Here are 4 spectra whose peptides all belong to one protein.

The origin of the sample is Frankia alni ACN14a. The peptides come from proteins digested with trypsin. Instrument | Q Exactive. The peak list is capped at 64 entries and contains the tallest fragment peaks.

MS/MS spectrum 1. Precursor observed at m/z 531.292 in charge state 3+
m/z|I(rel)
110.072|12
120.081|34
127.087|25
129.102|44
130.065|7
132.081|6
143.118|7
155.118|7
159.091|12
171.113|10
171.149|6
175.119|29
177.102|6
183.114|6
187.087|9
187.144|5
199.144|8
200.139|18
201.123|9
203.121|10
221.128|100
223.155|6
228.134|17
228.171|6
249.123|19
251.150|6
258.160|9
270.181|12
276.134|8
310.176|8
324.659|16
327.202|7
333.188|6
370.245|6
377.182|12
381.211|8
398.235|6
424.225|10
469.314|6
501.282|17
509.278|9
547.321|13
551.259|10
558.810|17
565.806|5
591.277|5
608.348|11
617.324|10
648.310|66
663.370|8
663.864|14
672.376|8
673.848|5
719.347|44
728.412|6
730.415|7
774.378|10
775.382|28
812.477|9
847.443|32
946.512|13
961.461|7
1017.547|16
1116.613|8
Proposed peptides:
1) TFQVVAVKAPGFGDR	99%
Ions assigned:
120.081	F immonium
143.118	int(VA-CO)
171.113	int(VA)
171.149	int(VV-CO)
175.119	y1
199.144	int(VV)
200.139	int(KA)
221.128	a2
228.134	int(QV)
228.171	int(VK)
249.123	b2
270.181	int(VVA)
276.134	y5++
324.659	y6++
327.202	int(QVV)
370.245	int(AVKA)
377.182	b3
424.225	y8++
509.278	y10++
551.259	y5
558.810	y11++
608.348	y12++
648.310	y6
663.370	y13-H2O++
663.864	y13-NH3++
672.376	y13++
719.347	y7
847.443	y8
946.512	y9
1017.547	y10
1116.613	y11

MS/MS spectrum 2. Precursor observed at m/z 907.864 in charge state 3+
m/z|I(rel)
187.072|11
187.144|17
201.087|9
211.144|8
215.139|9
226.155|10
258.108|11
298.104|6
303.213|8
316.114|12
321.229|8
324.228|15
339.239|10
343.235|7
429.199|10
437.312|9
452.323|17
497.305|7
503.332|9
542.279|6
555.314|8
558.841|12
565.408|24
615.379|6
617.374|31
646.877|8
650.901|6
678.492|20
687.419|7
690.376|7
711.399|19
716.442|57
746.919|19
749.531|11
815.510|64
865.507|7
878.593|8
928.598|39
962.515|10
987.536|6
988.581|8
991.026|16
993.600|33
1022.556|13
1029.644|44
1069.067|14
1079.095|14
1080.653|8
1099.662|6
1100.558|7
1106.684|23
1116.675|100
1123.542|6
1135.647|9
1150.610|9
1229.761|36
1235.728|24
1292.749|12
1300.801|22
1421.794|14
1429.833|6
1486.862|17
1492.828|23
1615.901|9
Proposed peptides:
1) KPLLIIAEDIEGEALSTLVVNSIRK	99%
Ions assigned:
187.072	int(EG)
187.144	int(TL-CO)
201.087	int(AE)
211.144	int(PL)
215.139	int(TL)
226.155	b2
258.108	int(GEA)
298.104	int(AED-H2O)
303.213	y2
316.114	int(AED)
321.229	b3-H2O
324.228	int(PLL)
339.239	b3
429.199	int(IAED)
437.312	int(PLLI)
452.323	b4
497.305	b9++
503.332	y4
558.841	y10++
565.408	b5
615.379	y11++
617.374	y5
646.877	b12++
650.901	y12++
678.492	b6
711.399	b13++
716.442	y6
746.919	b14++
749.531	b7
815.510	y7
928.598	y8
993.600	b9
1022.556	y19++
1029.644	y9
1079.095	y20++
1106.684	b10
1116.675	y10
1229.761	y11
1235.728	b11
1292.749	b12
1300.801	y12
1421.794	b13
1429.833	y13
1486.862	y14
1492.828	b14
1615.901	y15

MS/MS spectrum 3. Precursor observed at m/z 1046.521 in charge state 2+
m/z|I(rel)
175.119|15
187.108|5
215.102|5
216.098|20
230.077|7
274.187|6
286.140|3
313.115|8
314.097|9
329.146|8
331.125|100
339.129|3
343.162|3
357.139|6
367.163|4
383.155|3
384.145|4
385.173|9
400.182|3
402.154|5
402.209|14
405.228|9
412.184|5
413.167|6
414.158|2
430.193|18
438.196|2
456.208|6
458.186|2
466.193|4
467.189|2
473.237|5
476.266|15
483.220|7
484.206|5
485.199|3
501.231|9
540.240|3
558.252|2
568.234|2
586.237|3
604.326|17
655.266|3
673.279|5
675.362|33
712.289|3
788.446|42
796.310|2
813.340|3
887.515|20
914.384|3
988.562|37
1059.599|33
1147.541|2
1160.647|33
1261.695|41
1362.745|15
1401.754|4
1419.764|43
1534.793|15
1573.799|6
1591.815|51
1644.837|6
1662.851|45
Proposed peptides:
1) TNDVAGDGTTTATVLAQAMVR	99%
Ions assigned:
175.119	y1
187.108	int(DV-CO)
215.102	int(DV)
216.098	b2
230.077	int(ND)
274.187	y2
286.140	int(DVA)
313.115	b3-H2O
314.097	b3-NH3
329.146	int(NDV)
331.125	b3
343.162	int(DVAG)
400.182	int(NDVA)
405.228	y3
412.184	b4-H2O
413.167	b4-NH3
430.193	b4
473.237	a5
476.266	y4
483.220	b5-H2O
484.206	b5-NH3
501.231	b5
540.240	b6-H2O
558.252	b6
604.326	y5
655.266	b7-H2O
673.279	b7
675.362	y6
712.289	b8-H2O
788.446	y7
813.340	b9-H2O
887.515	y8
914.384	b10-H2O
988.562	y9
1059.599	y10
1160.647	y11
1261.695	y12
1362.745	y13
1401.754	y14-H2O
1419.764	y14
1534.793	y15
1573.799	y16-H2O
1591.815	y16
1644.837	y17-H2O
1662.851	y17

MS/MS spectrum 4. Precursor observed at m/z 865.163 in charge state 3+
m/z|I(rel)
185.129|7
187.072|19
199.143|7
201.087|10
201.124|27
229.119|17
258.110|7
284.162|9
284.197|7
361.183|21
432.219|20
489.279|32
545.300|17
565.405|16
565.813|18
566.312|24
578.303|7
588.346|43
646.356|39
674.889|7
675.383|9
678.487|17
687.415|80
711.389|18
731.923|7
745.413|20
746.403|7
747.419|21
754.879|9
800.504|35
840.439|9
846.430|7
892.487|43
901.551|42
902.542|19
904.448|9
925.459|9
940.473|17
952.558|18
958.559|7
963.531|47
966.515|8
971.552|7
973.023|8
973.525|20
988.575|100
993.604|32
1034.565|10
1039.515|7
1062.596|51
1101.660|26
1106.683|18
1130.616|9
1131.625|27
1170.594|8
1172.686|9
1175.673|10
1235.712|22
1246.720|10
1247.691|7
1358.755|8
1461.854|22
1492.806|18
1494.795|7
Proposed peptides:
1) KPLLIIAEDIEGEALSTLVVNSIR	99%
Ions assigned:
185.129	int(IA)
187.072	int(EG)
199.143	int(VV)
201.087	int(AE)
201.124	int(LS)
229.119	int(DI)
258.110	int(GEA)
489.279	y4
565.405	b5
588.346	y5
678.487	b6
687.415	y6
711.389	b13++
800.504	y7
901.551	y8
971.552	y9-NH3
988.575	y9
993.604	b9
1062.596	y20-H2O++
1101.660	y10
1106.683	b10
1172.686	y11
1175.673	y22-H2O++
1235.712	b11
1358.755	y13
1492.806	b14

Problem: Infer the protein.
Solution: Chaperonin GroEL 1 (groEL1, Q0RRL9).

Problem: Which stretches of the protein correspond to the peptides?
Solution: TNDVAGDGTTTATVLAQAMVR (80-100), KPLLIIAEDIEGEALSTLVVNSIR (243-266), KPLLIIAEDIEGEALSTLVVNSIRK (243-267), TFQVVAVKAPGFGDR (268-282).

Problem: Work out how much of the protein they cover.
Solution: 61 of its 550 residues (11%).